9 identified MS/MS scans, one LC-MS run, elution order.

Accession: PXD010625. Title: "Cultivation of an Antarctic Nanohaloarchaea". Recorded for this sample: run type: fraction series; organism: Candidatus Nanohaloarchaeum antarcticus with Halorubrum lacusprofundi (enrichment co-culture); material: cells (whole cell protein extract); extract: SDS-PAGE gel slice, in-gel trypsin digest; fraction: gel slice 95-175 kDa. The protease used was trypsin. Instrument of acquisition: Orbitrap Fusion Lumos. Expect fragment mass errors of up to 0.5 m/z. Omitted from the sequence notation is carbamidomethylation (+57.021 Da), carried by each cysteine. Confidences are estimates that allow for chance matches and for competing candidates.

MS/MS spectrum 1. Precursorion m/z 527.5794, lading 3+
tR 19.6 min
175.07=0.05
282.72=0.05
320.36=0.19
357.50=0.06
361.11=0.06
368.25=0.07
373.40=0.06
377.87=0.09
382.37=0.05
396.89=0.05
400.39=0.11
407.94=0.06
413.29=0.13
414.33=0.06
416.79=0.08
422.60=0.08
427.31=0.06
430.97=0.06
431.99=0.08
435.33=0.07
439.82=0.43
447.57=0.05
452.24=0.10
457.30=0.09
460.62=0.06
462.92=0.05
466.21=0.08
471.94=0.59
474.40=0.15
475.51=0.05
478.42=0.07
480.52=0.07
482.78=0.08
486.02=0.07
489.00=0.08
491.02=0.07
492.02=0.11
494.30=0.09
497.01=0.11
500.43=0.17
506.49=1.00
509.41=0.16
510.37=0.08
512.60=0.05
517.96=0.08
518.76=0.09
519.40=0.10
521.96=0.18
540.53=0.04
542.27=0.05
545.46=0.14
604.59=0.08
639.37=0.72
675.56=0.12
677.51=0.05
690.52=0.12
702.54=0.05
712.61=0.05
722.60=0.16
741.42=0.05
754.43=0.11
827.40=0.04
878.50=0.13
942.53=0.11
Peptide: HM(ox)RESGIDPETHR
Conf.: secure
Mods: oxidation on M2; Theoretical neutral mass: 1579.7161 Da; Precursor error: +0.1 ppm; Share of listed intensity explained: 43%; Neutral mass: 1579.716 Da
Annotated peaks:
175.07=0.05 (y1)
282.72=0.05 (unassigned)
320.36=0.19 (y5 2+ or b5-H2O 2+)
357.50=0.06 (unassigned)
361.11=0.06 (unassigned)
368.25=0.07 (unassigned)
373.40=0.06 (unassigned)
377.87=0.09 (y6 2+)
382.37=0.05 (unassigned)
396.89=0.05 (unassigned)
400.39=0.11 (unassigned)
407.94=0.06 (unassigned)
413.29=0.13 (y3)
414.33=0.06 (unassigned)
416.79=0.08 (unassigned)
422.60=0.08 (unassigned)
427.31=0.06 (unassigned)
430.97=0.06 (unassigned)
431.99=0.08 (unassigned)
435.33=0.07 (unassigned)
439.82=0.43 (unassigned)
447.57=0.05 (unassigned)
452.24=0.10 (unassigned)
457.30=0.09 (unassigned)
460.62=0.06 (unassigned)
462.92=0.05 (unassigned)
466.21=0.08 (unassigned)
471.94=0.59 (b8 2+)
474.40=0.15 (unassigned)
475.51=0.05 (unassigned)
478.42=0.07 (unassigned)
480.52=0.07 (unassigned)
482.78=0.08 (unassigned)
486.02=0.07 (unassigned)
489.00=0.08 (unassigned)
491.02=0.07 (unassigned)
492.02=0.11 (unassigned)
494.30=0.09 (unassigned)
497.01=0.11 (unassigned)
500.43=0.17 (unassigned)
506.49=1.00 (y9 2+)
509.41=0.16 (unassigned)
510.37=0.08 (unassigned)
512.60=0.05 (unassigned)
517.96=0.08 (unassigned)
518.76=0.09 (unassigned)
519.40=0.10 (unassigned)
521.96=0.18 (precursor-H2O 3+)
540.53=0.04 (unassigned)
542.27=0.05 (unassigned)
545.46=0.14 (unassigned)
604.59=0.08 (unassigned)
639.37=0.72 (y5)
675.56=0.12 (unassigned)
677.51=0.05 (unassigned)
690.52=0.12 (unassigned)
702.54=0.05 (unassigned)
712.61=0.05 (unassigned)
722.60=0.16 (y12 2+)
741.42=0.05 (unassigned)
754.43=0.11 (y6)
827.40=0.04 (b7)
878.50=0.13 (unassigned)
942.53=0.11 (b8)

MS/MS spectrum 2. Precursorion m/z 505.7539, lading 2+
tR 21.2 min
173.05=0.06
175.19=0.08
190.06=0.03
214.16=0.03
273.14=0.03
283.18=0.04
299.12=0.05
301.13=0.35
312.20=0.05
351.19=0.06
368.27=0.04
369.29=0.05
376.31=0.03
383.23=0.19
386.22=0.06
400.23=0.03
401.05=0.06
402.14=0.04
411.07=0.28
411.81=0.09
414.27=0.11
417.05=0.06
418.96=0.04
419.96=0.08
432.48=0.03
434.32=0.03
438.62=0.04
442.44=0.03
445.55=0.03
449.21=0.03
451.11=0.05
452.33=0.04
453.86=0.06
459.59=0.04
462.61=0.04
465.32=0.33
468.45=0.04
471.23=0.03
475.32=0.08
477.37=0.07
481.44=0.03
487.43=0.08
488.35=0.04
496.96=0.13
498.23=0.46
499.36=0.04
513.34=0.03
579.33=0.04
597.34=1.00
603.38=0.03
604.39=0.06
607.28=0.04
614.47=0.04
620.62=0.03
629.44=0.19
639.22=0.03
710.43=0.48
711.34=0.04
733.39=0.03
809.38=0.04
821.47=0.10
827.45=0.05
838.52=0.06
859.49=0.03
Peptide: GDQIVDAHR
Conf.: secure
Mods: none; Theoretical neutral mass: 1009.4941 Da; Precursor error: -0.8 ppm; Share of listed intensity explained: 57%; Neutral mass: 1009.493 Da
Annotated peaks:
173.05=0.06 (b2)
175.19=0.08 (y1)
190.06=0.03 (unassigned)
214.16=0.03 (unassigned)
273.14=0.03 (a3)
283.18=0.04 (b3-H2O)
299.12=0.05 (unassigned)
301.13=0.35 (b3)
312.20=0.05 (y2)
351.19=0.06 (unassigned)
368.27=0.04 (unassigned)
369.29=0.05 (unassigned)
376.31=0.03 (unassigned)
383.23=0.19 (y3)
386.22=0.06 (a4)
400.23=0.03 (unassigned)
401.05=0.06 (unassigned)
402.14=0.04 (unassigned)
411.07=0.28 (unassigned)
411.81=0.09 (unassigned)
414.27=0.11 (b4)
417.05=0.06 (unassigned)
418.96=0.04 (unassigned)
419.96=0.08 (y7 2+)
432.48=0.03 (unassigned)
434.32=0.03 (unassigned)
438.62=0.04 (unassigned)
442.44=0.03 (unassigned)
445.55=0.03 (unassigned)
449.21=0.03 (unassigned)
451.11=0.05 (unassigned)
452.33=0.04 (unassigned)
453.86=0.06 (unassigned)
459.59=0.04 (unassigned)
462.61=0.04 (unassigned)
465.32=0.33 (unassigned)
468.45=0.04 (unassigned)
471.23=0.03 (unassigned)
475.32=0.08 (unassigned)
477.37=0.07 (unassigned)
481.44=0.03 (unassigned)
487.43=0.08 (unassigned)
488.35=0.04 (unassigned)
496.96=0.13 (precursor-H2O 2+)
498.23=0.46 (y4)
499.36=0.04 (y4 13C)
513.34=0.03 (b5)
579.33=0.04 (y5-H2O)
597.34=1.00 (y5)
603.38=0.03 (unassigned)
604.39=0.06 (unassigned)
607.28=0.04 (unassigned)
614.47=0.04 (unassigned)
620.62=0.03 (unassigned)
629.44=0.19 (unassigned)
639.22=0.03 (unassigned)
710.43=0.48 (y6)
711.34=0.04 (y6 13C)
733.39=0.03 (unassigned)
809.38=0.04 (unassigned)
821.47=0.10 (y7-NH3)
827.45=0.05 (unassigned)
838.52=0.06 (y7)
859.49=0.03 (unassigned)

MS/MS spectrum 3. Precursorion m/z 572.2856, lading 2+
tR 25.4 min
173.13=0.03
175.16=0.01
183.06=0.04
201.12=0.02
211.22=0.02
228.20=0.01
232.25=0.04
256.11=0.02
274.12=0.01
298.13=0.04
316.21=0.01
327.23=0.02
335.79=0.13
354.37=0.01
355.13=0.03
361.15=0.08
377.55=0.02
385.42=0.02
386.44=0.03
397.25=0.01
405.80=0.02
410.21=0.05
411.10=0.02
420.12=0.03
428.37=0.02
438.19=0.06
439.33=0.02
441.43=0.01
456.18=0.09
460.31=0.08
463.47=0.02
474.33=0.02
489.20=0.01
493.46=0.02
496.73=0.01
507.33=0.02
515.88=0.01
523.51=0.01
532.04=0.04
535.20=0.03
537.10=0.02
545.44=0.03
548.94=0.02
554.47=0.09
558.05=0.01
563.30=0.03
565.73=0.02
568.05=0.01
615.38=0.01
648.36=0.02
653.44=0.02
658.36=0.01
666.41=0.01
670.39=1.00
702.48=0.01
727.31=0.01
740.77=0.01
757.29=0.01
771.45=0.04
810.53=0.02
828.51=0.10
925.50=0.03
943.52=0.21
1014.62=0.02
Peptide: EADGTPLVEGR
Conf.: secure
Mods: none; Theoretical neutral mass: 1142.5568 Da; Precursor error: -0.1 ppm; Share of listed intensity explained: 68%; Neutral mass: 1142.557 Da
Annotated peaks:
173.13=0.03 (a2)
175.16=0.01 (unassigned)
183.06=0.04 (b2-H2O)
201.12=0.02 (unassigned)
211.22=0.02 (unassigned)
228.20=0.01 (unassigned)
232.25=0.04 (y2)
256.11=0.02 (unassigned)
274.12=0.01 (unassigned)
298.13=0.04 (b3-H2O)
316.21=0.01 (unassigned)
327.23=0.02 (unassigned)
335.79=0.13 (y6 2+)
354.37=0.01 (unassigned)
355.13=0.03 (b4-H2O)
361.15=0.08 (y3)
377.55=0.02 (unassigned)
385.42=0.02 (unassigned)
386.44=0.03 (y7 2+)
397.25=0.01 (unassigned)
405.80=0.02 (y8-H2O 2+)
410.21=0.05 (unassigned)
411.10=0.02 (unassigned)
420.12=0.03 (unassigned)
428.37=0.02 (unassigned)
438.19=0.06 (unassigned)
439.33=0.02 (unassigned)
441.43=0.01 (unassigned)
456.18=0.09 (b5-H2O)
460.31=0.08 (y4)
463.47=0.02 (unassigned)
474.33=0.02 (b5)
489.20=0.01 (unassigned)
493.46=0.02 (unassigned)
496.73=0.01 (unassigned)
507.33=0.02 (unassigned)
515.88=0.01 (unassigned)
523.51=0.01 (unassigned)
532.04=0.04 (unassigned)
535.20=0.03 (unassigned)
537.10=0.02 (unassigned)
545.44=0.03 (unassigned)
548.94=0.02 (unassigned)
554.47=0.09 (unassigned)
558.05=0.01 (unassigned)
563.30=0.03 (precursor-H2O 2+)
565.73=0.02 (unassigned)
568.05=0.01 (unassigned)
615.38=0.01 (unassigned)
648.36=0.02 (unassigned)
653.44=0.02 (unassigned)
658.36=0.01 (unassigned)
666.41=0.01 (unassigned)
670.39=1.00 (y6)
702.48=0.01 (unassigned)
727.31=0.01 (unassigned)
740.77=0.01 (unassigned)
757.29=0.01 (unassigned)
771.45=0.04 (y7)
810.53=0.02 (unassigned)
828.51=0.10 (y8)
925.50=0.03 (y9-H2O)
943.52=0.21 (y9)
1014.62=0.02 (unassigned)

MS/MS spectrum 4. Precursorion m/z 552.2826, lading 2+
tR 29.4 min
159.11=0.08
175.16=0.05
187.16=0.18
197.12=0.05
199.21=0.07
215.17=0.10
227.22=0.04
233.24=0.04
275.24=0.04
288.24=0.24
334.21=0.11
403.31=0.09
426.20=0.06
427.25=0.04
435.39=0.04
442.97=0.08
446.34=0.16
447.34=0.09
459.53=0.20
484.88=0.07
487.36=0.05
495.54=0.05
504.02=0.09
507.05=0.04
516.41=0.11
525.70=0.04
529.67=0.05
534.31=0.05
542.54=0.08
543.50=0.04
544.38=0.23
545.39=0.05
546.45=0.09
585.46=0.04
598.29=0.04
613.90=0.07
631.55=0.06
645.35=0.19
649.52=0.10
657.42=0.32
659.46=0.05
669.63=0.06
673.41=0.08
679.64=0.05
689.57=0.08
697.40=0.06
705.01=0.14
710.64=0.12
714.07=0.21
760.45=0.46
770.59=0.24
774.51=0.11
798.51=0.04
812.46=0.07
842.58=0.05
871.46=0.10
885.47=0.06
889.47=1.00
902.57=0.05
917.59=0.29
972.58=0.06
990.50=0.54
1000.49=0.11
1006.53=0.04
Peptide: LTEDELDIR
Conf.: secure
Mods: none; Theoretical neutral mass: 1102.5506 Da; Precursor error: +0.0 ppm; Share of listed intensity explained: 43%; Neutral mass: 1102.551 Da
Annotated peaks:
159.11=0.08 (unassigned)
175.16=0.05 (y1)
187.16=0.18 (a2)
197.12=0.05 (b2-H2O)
199.21=0.07 (unassigned)
215.17=0.10 (b2)
227.22=0.04 (unassigned)
233.24=0.04 (unassigned)
275.24=0.04 (unassigned)
288.24=0.24 (y2)
334.21=0.11 (unassigned)
403.31=0.09 (y3)
426.20=0.06 (unassigned)
427.25=0.04 (unassigned)
435.39=0.04 (unassigned)
442.97=0.08 (unassigned)
446.34=0.16 (unassigned)
447.34=0.09 (unassigned)
459.53=0.20 (unassigned)
484.88=0.07 (unassigned)
487.36=0.05 (unassigned)
495.54=0.05 (unassigned)
504.02=0.09 (unassigned)
507.05=0.04 (unassigned)
516.41=0.11 (y4)
525.70=0.04 (unassigned)
529.67=0.05 (unassigned)
534.31=0.05 (unassigned)
542.54=0.08 (unassigned)
543.50=0.04 (unassigned)
544.38=0.23 (unassigned)
545.39=0.05 (unassigned)
546.45=0.09 (unassigned)
585.46=0.04 (unassigned)
598.29=0.04 (unassigned)
613.90=0.07 (unassigned)
631.55=0.06 (unassigned)
645.35=0.19 (y5)
649.52=0.10 (unassigned)
657.42=0.32 (unassigned)
659.46=0.05 (unassigned)
669.63=0.06 (unassigned)
673.41=0.08 (a6)
679.64=0.05 (unassigned)
689.57=0.08 (unassigned)
697.40=0.06 (unassigned)
705.01=0.14 (unassigned)
710.64=0.12 (unassigned)
714.07=0.21 (unassigned)
760.45=0.46 (y6)
770.59=0.24 (unassigned)
774.51=0.11 (unassigned)
798.51=0.04 (b7-H2O)
812.46=0.07 (unassigned)
842.58=0.05 (unassigned)
871.46=0.10 (y7-H2O)
885.47=0.06 (unassigned)
889.47=1.00 (y7)
902.57=0.05 (unassigned)
917.59=0.29 (unassigned)
972.58=0.06 (y8-H2O)
990.50=0.54 (y8)
1000.49=0.11 (unassigned)
1006.53=0.04 (unassigned)

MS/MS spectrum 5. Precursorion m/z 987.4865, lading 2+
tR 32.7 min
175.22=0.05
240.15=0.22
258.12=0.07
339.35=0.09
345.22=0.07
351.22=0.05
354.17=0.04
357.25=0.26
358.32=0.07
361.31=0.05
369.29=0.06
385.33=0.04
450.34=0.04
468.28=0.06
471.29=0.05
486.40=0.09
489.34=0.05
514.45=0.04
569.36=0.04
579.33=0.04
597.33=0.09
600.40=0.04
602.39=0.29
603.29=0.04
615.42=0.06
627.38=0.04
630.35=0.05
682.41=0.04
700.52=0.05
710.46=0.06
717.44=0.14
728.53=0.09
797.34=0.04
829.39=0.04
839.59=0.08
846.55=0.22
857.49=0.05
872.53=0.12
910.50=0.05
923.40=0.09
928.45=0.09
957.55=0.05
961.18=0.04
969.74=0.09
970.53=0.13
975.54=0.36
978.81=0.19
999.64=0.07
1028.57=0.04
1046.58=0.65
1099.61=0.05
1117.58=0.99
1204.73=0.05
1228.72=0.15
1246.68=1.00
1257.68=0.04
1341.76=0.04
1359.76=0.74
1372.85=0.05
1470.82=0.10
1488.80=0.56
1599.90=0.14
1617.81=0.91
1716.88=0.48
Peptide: EKVEELEAAEEDLQSVR
Conf.: secure
Mods: none; Theoretical neutral mass: 1972.9589 Da; Precursor error: -0.2 ppm; Share of listed intensity explained: 89%; Neutral mass: 1972.958 Da
Annotated peaks:
175.22=0.05 (y1)
240.15=0.22 (b2-H2O)
258.12=0.07 (b2)
339.35=0.09 (b3-H2O)
345.22=0.07 (unassigned)
351.22=0.05 (unassigned)
354.17=0.04 (unassigned)
357.25=0.26 (b3)
358.32=0.07 (b3 13C)
361.31=0.05 (y3)
369.29=0.06 (unassigned)
385.33=0.04 (unassigned)
450.34=0.04 (unassigned)
468.28=0.06 (b4-H2O)
471.29=0.05 (y4-H2O)
486.40=0.09 (b4)
489.34=0.05 (y4)
514.45=0.04 (unassigned)
569.36=0.04 (unassigned)
579.33=0.04 (unassigned)
597.33=0.09 (b5-H2O)
600.40=0.04 (unassigned)
602.39=0.29 (y5)
603.29=0.04 (y5 13C)
615.42=0.06 (b5)
627.38=0.04 (unassigned)
630.35=0.05 (unassigned)
682.41=0.04 (unassigned)
700.52=0.05 (unassigned)
710.46=0.06 (b6-H2O)
717.44=0.14 (y6)
728.53=0.09 (b6)
797.34=0.04 (unassigned)
829.39=0.04 (unassigned)
839.59=0.08 (b7-H2O)
846.55=0.22 (y7)
857.49=0.05 (b7)
872.53=0.12 (unassigned)
910.50=0.05 (b8-H2O)
923.40=0.09 (y16 2+)
928.45=0.09 (b8)
957.55=0.05 (y8-H2O)
961.18=0.04 (unassigned)
969.74=0.09 (unassigned)
970.53=0.13 (unassigned)
975.54=0.36 (y8)
978.81=0.19 (precursor-H2O 2+)
999.64=0.07 (b9)
1028.57=0.04 (y9-H2O)
1046.58=0.65 (y9)
1099.61=0.05 (y10-H2O)
1117.58=0.99 (y10)
1204.73=0.05 (unassigned)
1228.72=0.15 (y11-H2O)
1246.68=1.00 (y11)
1257.68=0.04 (b11)
1341.76=0.04 (y12-H2O)
1359.76=0.74 (y12)
1372.85=0.05 (b12)
1470.82=0.10 (y13-H2O)
1488.80=0.56 (y13)
1599.90=0.14 (y14-H2O)
1617.81=0.91 (y14)
1716.88=0.48 (y15)

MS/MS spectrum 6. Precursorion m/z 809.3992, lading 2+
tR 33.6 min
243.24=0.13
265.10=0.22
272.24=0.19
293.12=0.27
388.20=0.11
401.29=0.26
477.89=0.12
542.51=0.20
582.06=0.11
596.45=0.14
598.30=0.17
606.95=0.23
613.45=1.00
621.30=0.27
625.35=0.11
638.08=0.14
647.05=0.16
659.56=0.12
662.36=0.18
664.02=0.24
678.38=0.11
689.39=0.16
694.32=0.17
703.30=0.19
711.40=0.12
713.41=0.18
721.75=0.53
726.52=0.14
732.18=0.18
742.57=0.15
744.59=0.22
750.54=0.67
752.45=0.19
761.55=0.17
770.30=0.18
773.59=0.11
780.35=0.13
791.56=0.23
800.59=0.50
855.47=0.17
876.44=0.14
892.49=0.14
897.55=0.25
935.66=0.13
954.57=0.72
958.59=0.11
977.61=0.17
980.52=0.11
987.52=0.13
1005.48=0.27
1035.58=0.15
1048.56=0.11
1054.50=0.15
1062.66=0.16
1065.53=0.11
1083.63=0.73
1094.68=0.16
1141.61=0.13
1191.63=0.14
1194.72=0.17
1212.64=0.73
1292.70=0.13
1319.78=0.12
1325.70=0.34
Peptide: EYLEEGFHPDLLR
Conf.: secure
Mods: none; Theoretical neutral mass: 1616.7835 Da; Precursor error: +0.2 ppm; Share of listed intensity explained: 48%; Neutral mass: 1616.784 Da
Annotated peaks:
243.24=0.13 (unassigned)
265.10=0.22 (a2)
272.24=0.19 (unassigned)
293.12=0.27 (b2)
388.20=0.11 (b3-H2O)
401.29=0.26 (y3)
477.89=0.12 (y8 2+)
542.51=0.20 (y9 2+)
582.06=0.11 (unassigned)
596.45=0.14 (unassigned)
598.30=0.17 (unassigned)
606.95=0.23 (y10 2+)
613.45=1.00 (y5)
621.30=0.27 (unassigned)
625.35=0.11 (unassigned)
638.08=0.14 (unassigned)
647.05=0.16 (unassigned)
659.56=0.12 (unassigned)
662.36=0.18 (unassigned)
664.02=0.24 (unassigned)
678.38=0.11 (unassigned)
689.39=0.16 (unassigned)
694.32=0.17 (unassigned)
703.30=0.19 (b6-H2O)
711.40=0.12 (unassigned)
713.41=0.18 (unassigned)
721.75=0.53 (unassigned)
726.52=0.14 (unassigned)
732.18=0.18 (unassigned)
742.57=0.15 (unassigned)
744.59=0.22 (unassigned)
750.54=0.67 (y6)
752.45=0.19 (unassigned)
761.55=0.17 (unassigned)
770.30=0.18 (unassigned)
773.59=0.11 (unassigned)
780.35=0.13 (unassigned)
791.56=0.23 (unassigned)
800.59=0.50 (precursor-H2O 2+)
855.47=0.17 (unassigned)
876.44=0.14 (unassigned)
892.49=0.14 (unassigned)
897.55=0.25 (y7)
935.66=0.13 (unassigned)
954.57=0.72 (y8)
958.59=0.11 (unassigned)
977.61=0.17 (unassigned)
980.52=0.11 (unassigned)
987.52=0.13 (b8-H2O)
1005.48=0.27 (b8)
1035.58=0.15 (unassigned)
1048.56=0.11 (unassigned)
1054.50=0.15 (unassigned)
1062.66=0.16 (unassigned)
1065.53=0.11 (unassigned)
1083.63=0.73 (y9)
1094.68=0.16 (unassigned)
1141.61=0.13 (unassigned)
1191.63=0.14 (unassigned)
1194.72=0.17 (unassigned)
1212.64=0.73 (y10)
1292.70=0.13 (unassigned)
1319.78=0.12 (unassigned)
1325.70=0.34 (y11)

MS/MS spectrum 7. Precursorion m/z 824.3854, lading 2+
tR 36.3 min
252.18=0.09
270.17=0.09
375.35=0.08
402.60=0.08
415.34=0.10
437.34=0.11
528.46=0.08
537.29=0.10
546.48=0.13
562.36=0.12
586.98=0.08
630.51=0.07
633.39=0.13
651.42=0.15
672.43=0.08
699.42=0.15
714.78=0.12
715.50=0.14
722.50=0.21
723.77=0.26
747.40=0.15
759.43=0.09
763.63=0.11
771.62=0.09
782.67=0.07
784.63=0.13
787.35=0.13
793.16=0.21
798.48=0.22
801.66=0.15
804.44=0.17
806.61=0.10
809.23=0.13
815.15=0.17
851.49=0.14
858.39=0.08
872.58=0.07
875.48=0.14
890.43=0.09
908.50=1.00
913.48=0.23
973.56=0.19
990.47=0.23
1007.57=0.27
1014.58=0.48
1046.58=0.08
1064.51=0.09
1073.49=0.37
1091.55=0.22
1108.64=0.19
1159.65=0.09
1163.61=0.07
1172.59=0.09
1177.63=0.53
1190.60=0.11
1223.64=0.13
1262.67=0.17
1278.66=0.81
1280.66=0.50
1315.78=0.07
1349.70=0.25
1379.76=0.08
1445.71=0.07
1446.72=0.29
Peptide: SNPATYTDVFDYVR
Conf.: secure
Mods: none; Theoretical neutral mass: 1646.7577 Da; Precursor error: -0.9 ppm; Share of listed intensity explained: 28%; Neutral mass: 1646.756 Da
Annotated peaks:
252.18=0.09 (unassigned)
270.17=0.09 (unassigned)
375.35=0.08 (unassigned)
402.60=0.08 (unassigned)
415.34=0.10 (unassigned)
437.34=0.11 (y3)
528.46=0.08 (unassigned)
537.29=0.10 (unassigned)
546.48=0.13 (unassigned)
562.36=0.12 (unassigned)
586.98=0.08 (unassigned)
630.51=0.07 (unassigned)
633.39=0.13 (unassigned)
651.42=0.15 (unassigned)
672.43=0.08 (unassigned)
699.42=0.15 (y5)
714.78=0.12 (unassigned)
715.50=0.14 (unassigned)
722.50=0.21 (unassigned)
723.77=0.26 (unassigned)
747.40=0.15 (unassigned)
759.43=0.09 (unassigned)
763.63=0.11 (unassigned)
771.62=0.09 (unassigned)
782.67=0.07 (unassigned)
784.63=0.13 (unassigned)
787.35=0.13 (unassigned)
793.16=0.21 (unassigned)
798.48=0.22 (y6)
801.66=0.15 (unassigned)
804.44=0.17 (unassigned)
806.61=0.10 (unassigned)
809.23=0.13 (unassigned)
815.15=0.17 (unassigned)
851.49=0.14 (unassigned)
858.39=0.08 (unassigned)
872.58=0.07 (unassigned)
875.48=0.14 (unassigned)
890.43=0.09 (unassigned)
908.50=1.00 (unassigned)
913.48=0.23 (y7)
973.56=0.19 (unassigned)
990.47=0.23 (unassigned)
1007.57=0.27 (unassigned)
1014.58=0.48 (y8)
1046.58=0.08 (unassigned)
1064.51=0.09 (unassigned)
1073.49=0.37 (unassigned)
1091.55=0.22 (unassigned)
1108.64=0.19 (unassigned)
1159.65=0.09 (y9-H2O)
1163.61=0.07 (unassigned)
1172.59=0.09 (unassigned)
1177.63=0.53 (y9)
1190.60=0.11 (unassigned)
1223.64=0.13 (unassigned)
1262.67=0.17 (unassigned)
1278.66=0.81 (y10)
1280.66=0.50 (unassigned)
1315.78=0.07 (unassigned)
1349.70=0.25 (y11)
1379.76=0.08 (unassigned)
1445.71=0.07 (a13)
1446.72=0.29 (y12)

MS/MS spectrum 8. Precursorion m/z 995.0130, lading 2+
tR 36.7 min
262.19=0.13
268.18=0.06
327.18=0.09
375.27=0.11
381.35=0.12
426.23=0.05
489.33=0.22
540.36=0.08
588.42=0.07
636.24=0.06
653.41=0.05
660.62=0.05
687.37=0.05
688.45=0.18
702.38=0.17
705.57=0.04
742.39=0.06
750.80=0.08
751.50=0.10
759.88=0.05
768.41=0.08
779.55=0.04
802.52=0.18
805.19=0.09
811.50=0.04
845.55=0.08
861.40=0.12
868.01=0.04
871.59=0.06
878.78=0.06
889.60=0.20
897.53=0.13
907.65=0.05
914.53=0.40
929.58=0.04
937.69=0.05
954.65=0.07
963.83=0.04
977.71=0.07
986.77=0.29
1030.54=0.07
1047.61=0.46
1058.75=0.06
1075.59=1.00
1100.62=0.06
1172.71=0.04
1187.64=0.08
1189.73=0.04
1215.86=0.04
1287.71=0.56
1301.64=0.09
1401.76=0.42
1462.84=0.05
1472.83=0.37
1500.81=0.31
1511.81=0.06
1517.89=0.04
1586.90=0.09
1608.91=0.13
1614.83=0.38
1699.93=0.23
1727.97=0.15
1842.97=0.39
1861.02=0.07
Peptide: (pyro)-QRLPPLNSWPDNVNLDK
Conf.: secure
Mods: cyclisation to pyroglutamate on the N-terminus; Theoretical neutral mass: 1988.0116 Da; Precursor error: -0.1 ppm; Share of listed intensity explained: 79%; Neutral mass: 1988.011 Da
Annotated peaks:
262.19=0.13 (y2)
268.18=0.06 (b2)
327.18=0.09 (unassigned)
375.27=0.11 (y3)
381.35=0.12 (b3)
426.23=0.05 (unassigned)
489.33=0.22 (y4)
540.36=0.08 (unassigned)
588.42=0.07 (y5)
636.24=0.06 (unassigned)
653.41=0.05 (unassigned)
660.62=0.05 (a6)
687.37=0.05 (unassigned)
688.45=0.18 (b6)
702.38=0.17 (y6)
705.57=0.04 (unassigned)
742.39=0.06 (unassigned)
750.80=0.08 (b13 2+)
751.50=0.10 (unassigned)
759.88=0.05 (unassigned)
768.41=0.08 (unassigned)
779.55=0.04 (unassigned)
802.52=0.18 (b7)
805.19=0.09 (y14 2+)
811.50=0.04 (unassigned)
845.55=0.08 (unassigned)
861.40=0.12 (y15 2+)
868.01=0.04 (unassigned)
871.59=0.06 (b8-H2O)
878.78=0.06 (unassigned)
889.60=0.20 (b8)
897.53=0.13 (y8-NH3)
907.65=0.05 (unassigned)
914.53=0.40 (y8)
929.58=0.04 (unassigned)
937.69=0.05 (unassigned)
954.65=0.07 (unassigned)
963.83=0.04 (unassigned)
977.71=0.07 (unassigned)
986.77=0.29 (unassigned)
1030.54=0.07 (unassigned)
1047.61=0.46 (a9)
1058.75=0.06 (unassigned)
1075.59=1.00 (b9)
1100.62=0.06 (y9)
1172.71=0.04 (b10)
1187.64=0.08 (y10)
1189.73=0.04 (unassigned)
1215.86=0.04 (unassigned)
1287.71=0.56 (b11)
1301.64=0.09 (y11)
1401.76=0.42 (b12)
1462.84=0.05 (unassigned)
1472.83=0.37 (a13)
1500.81=0.31 (b13)
1511.81=0.06 (y13)
1517.89=0.04 (unassigned)
1586.90=0.09 (a14)
1608.91=0.13 (y14)
1614.83=0.38 (b14)
1699.93=0.23 (a15)
1727.97=0.15 (b15)
1842.97=0.39 (b16)
1861.02=0.07 (y16-NH3)

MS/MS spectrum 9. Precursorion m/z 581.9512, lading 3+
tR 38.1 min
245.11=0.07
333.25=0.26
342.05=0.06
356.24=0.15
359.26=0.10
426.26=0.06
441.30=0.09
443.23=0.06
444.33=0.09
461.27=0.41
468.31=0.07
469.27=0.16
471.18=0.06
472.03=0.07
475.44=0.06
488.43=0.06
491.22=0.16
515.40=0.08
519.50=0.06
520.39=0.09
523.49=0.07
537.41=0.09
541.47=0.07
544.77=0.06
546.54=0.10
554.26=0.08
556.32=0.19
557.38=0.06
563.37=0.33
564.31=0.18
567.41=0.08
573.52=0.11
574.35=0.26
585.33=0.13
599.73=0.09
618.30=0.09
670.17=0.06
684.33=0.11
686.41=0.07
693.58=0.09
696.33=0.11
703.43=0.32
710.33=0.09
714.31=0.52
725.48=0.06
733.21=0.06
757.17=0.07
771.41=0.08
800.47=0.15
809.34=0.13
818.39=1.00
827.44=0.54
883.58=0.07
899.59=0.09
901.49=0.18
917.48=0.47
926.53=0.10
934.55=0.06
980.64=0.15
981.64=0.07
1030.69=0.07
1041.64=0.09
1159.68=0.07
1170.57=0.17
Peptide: SGVDPEEIVDELQGTR
Conf.: secure
Mods: none; Theoretical neutral mass: 1742.8323 Da; Precursor error: -0.3 ppm; Share of listed intensity explained: 56%; Neutral mass: 1742.832 Da
Annotated peaks:
245.11=0.07 (unassigned)
333.25=0.26 (y3)
342.05=0.06 (unassigned)
356.24=0.15 (unassigned)
359.26=0.10 (b4)
426.26=0.06 (unassigned)
441.30=0.09 (unassigned)
443.23=0.06 (y4-H2O)
444.33=0.09 (y4-NH3)
461.27=0.41 (y4)
468.31=0.07 (unassigned)
469.27=0.16 (unassigned)
471.18=0.06 (unassigned)
472.03=0.07 (unassigned)
475.44=0.06 (unassigned)
488.43=0.06 (unassigned)
491.22=0.16 (unassigned)
515.40=0.08 (unassigned)
519.50=0.06 (unassigned)
520.39=0.09 (unassigned)
523.49=0.07 (unassigned)
537.41=0.09 (unassigned)
541.47=0.07 (unassigned)
544.77=0.06 (unassigned)
546.54=0.10 (unassigned)
554.26=0.08 (unassigned)
556.32=0.19 (y5-H2O)
557.38=0.06 (unassigned)
563.37=0.33 (unassigned)
564.31=0.18 (unassigned)
567.41=0.08 (unassigned)
573.52=0.11 (unassigned)
574.35=0.26 (y5)
585.33=0.13 (b6)
599.73=0.09 (unassigned)
618.30=0.09 (unassigned)
670.17=0.06 (unassigned)
684.33=0.11 (unassigned)
686.41=0.07 (unassigned)
693.58=0.09 (y12 2+)
696.33=0.11 (b7-H2O)
703.43=0.32 (y6)
710.33=0.09 (unassigned)
714.31=0.52 (b7)
725.48=0.06 (unassigned)
733.21=0.06 (unassigned)
757.17=0.07 (unassigned)
771.41=0.08 (unassigned)
800.47=0.15 (y14 2+ or y7-H2O)
809.34=0.13 (unassigned)
818.39=1.00 (y7)
827.44=0.54 (b8)
883.58=0.07 (unassigned)
899.59=0.09 (unassigned)
901.49=0.18 (unassigned)
917.48=0.47 (y8)
926.53=0.10 (b9)
934.55=0.06 (unassigned)
980.64=0.15 (unassigned)
981.64=0.07 (unassigned)
1030.69=0.07 (y9)
1041.64=0.09 (b10)
1159.68=0.07 (y10)
1170.57=0.17 (b11)